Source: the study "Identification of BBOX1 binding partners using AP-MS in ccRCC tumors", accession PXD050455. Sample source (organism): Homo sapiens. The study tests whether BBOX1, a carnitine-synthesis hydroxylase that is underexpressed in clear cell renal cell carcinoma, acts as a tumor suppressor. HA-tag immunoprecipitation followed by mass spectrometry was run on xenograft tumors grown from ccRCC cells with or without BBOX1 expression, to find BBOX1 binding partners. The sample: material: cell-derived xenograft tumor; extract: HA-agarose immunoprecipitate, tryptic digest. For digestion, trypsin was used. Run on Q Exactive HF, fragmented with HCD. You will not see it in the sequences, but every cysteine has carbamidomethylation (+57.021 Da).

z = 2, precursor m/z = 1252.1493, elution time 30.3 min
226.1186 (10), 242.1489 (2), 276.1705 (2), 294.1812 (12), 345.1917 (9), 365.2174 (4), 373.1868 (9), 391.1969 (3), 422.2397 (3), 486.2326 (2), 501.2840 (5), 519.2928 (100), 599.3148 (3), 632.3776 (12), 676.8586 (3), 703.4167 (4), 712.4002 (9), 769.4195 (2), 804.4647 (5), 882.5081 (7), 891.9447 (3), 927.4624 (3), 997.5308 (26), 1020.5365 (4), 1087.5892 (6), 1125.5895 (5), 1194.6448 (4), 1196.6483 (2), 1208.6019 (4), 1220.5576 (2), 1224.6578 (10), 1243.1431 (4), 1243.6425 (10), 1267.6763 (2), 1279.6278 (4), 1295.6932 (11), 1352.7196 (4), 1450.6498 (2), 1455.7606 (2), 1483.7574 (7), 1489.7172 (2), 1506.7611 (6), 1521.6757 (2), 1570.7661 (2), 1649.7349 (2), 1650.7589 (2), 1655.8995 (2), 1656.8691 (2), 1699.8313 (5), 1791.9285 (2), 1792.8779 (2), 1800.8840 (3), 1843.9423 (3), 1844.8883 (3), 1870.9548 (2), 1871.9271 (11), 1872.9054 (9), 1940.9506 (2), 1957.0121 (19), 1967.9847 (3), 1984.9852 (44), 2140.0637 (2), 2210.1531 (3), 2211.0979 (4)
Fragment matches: 294.1812 y2 +FK; 365.2174 y3 +A; 422.2397 y4 +G; 519.2928 y5 +P; 632.3776 y6 +L; 703.4167 y7 +A; 804.4647 y8 +T; 1020.5365 y10 +SE; 1208.6019 y12 +GM; 1279.6278 y13 +A; 1506.7611 y15 +QV; 1087.5892 y21++; 1194.6448 y23++ +VD; 486.2326 b4; 599.3148 b5 +I; 712.4002 b6 +I; 769.4195 b7 +G; 882.5081 b8 +L; 997.5308 b9 +D; 1125.5895 b10 +Q; 1224.6578 b11 +V; 1295.6932 b12 +A; 1352.7196 b13 +G; 676.8586 b13++; 1483.7574 b14 +M; 1699.8313 b16 +SE; 1800.8840 b17 +T; 1871.9271 b18 +A; 1984.9852 b19 +L; 276.1705 y2-H2O; 1489.7172 y15-NH3; 891.9447 b17-H2O++; 927.4624 b18-H2O++; 1967.9847 b19-NH3; 1455.7606 a14; 1957.0121 a19; 1243.1431 precursor-H2O++; 1243.6425 precursor-NH3++; 226.1186 int. PGA; 373.1868 int. PGAF
Peptide: DVDRIIGLDQVAGMSETALPGAFK - 99%
Chemical formula: C109H179N29O36S; Mass error: +2.1 ppm; Explained intensity: 85%; Bonds covered: 20 of 23; From protein: Myosin-9 (MYH9, P35579); Location: 614-637; Neutral mass: 2502.284 Da